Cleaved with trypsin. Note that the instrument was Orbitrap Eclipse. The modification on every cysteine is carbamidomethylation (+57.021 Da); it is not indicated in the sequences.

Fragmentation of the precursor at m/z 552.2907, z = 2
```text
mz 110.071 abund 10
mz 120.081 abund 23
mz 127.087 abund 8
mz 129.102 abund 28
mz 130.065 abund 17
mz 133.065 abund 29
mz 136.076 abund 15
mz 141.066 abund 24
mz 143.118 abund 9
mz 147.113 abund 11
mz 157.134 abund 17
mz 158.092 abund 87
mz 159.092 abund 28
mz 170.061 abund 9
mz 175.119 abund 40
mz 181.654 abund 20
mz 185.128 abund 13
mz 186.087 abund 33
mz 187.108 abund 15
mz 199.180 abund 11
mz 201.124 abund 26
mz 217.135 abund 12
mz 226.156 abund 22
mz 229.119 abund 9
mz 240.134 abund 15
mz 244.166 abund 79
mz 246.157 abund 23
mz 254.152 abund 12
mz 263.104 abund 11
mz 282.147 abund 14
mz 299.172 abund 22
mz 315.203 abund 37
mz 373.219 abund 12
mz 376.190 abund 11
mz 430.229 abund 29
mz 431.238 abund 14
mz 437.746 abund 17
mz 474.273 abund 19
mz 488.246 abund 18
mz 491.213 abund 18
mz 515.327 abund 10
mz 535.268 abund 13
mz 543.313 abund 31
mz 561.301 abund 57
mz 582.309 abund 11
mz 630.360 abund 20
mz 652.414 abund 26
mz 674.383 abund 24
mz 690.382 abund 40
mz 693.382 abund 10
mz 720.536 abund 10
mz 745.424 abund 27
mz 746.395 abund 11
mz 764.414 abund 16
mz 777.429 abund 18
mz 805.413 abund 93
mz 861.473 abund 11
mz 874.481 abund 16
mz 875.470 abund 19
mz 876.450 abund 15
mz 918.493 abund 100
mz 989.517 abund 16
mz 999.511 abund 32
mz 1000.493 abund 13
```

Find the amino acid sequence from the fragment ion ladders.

Precursor m/z 552.2907, charge 2+, neutral mass 1102.567 Da.

y ladder from the C-terminus, baseline water + proton = 19.018:
y1 147.113: +128.095 = K
y2 244.166: +97.053 = P
y3 315.203: +71.037 = A
y4 430.229: +115.026 = D
y5 543.313: +113.084 = L/I
y6 690.382: +147.069 = F
y7 805.413: +115.031 = D
y8 918.493: +113.080 = L/I
From the last y ion up to MH+: 185.08 = a mass that would fit A + N, or G + Q

b ions: N-terminus first, starting mass one proton (1.007):
b2 186.087: +185.080 = a mass that would fit A + N, or G + Q
b3 299.172: +113.085 = L/I

Putting the steps together: (185.080 Da)LDFLDAPK. This is not a full sequence. Leu and Ile weigh the same, so both are written L.

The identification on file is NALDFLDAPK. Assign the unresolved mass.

185.080 Da is NA, whose residues add up to 185.080.
Its calculated mass is 1102.566 Da, and the precursor gives 1102.567.

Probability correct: 99%
Explained peaks:
120.08,immonium F
129.10,y1-H2O+
147.11,y1+
157.13,int(AL-CO)
158.09,a2+
185.13,int(AL)
186.09,b2+
226.16,y2-H2O+
244.17,y2+
263.10,int(DF)
282.15,b3-NH3+
299.17,b3+
315.20,y3+
430.23,y4+
491.21,int(DFLD)
543.31,y5+
690.38,y6+
805.41,y7+
918.49,y8+
Probably mixed in: DIPFDVIQR, 2+, precursor 551.80. Ions: y1+ 175.12, b2+ 229.12, y4+ 515.33, y5+ 630.36, y6+ 777.43, y7+ 874.48